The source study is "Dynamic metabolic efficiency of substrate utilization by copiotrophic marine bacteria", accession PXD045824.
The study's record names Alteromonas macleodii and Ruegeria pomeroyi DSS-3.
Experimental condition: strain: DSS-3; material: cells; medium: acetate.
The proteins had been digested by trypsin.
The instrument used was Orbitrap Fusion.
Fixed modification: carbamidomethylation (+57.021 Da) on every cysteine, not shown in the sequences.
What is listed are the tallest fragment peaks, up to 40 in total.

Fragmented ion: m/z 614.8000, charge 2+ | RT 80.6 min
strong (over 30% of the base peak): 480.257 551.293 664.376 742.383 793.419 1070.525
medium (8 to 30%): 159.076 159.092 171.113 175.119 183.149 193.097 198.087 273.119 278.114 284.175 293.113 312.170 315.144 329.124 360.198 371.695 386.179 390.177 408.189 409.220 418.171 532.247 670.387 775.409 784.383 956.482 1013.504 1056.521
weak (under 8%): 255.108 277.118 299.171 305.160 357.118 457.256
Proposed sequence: GTGGYELAASFR (very strong)
Chemical formula: C54H81N15O18
Calculated mass: 1227.5884 Da
Precursor mass error: -2.4 ppm
Bond coverage: 9 of 11
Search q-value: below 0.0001
Protein: Mce/MlaD domain-containing protein (SPO1007, Q5LUP6)
Residues: 35-46
Observed mass: 1227.585 Da
Order not fixed by the main ion series: G1-T2, S10-F11
Assigned peaks:
159.076: b(2)
175.119: y(1)
198.087: b(3)-H2O
255.108: b(4)-H2O
273.119: b(4)
278.114: int. GGY
293.113: int. YE
305.160: y(2)-NH3
409.220: y(3)
418.171: b(5)-H2O
480.257: y(4)
551.293: y(5)
664.376: y(6)
775.409: y(7)-H2O
793.419: y(7)
956.482: y(8)
1013.504: y(9)
1070.525: y(10)
Further peaks fit a co-eluting peptide: AVAGWPLGDGQR [z=2] - b(2) 171.113, b(4) 299.171, y(3) 360.198, y(5) 532.247, y(7) 742.383, y(10) 1056.521